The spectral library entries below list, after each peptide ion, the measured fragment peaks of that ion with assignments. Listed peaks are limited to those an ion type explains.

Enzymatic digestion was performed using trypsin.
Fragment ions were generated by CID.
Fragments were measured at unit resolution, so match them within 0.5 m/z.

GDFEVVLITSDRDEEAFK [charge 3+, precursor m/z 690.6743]
505.3	9	y8++
548.3	26	b5
549.1	8	b5 13C
598.9	100	y10++
655.7	26	y11++
712.3	23	y12++
762.2	53	y13++
811.4	44	y14++
875.8	21	y15++
949.4	21	y16++
Posterior probability: 99%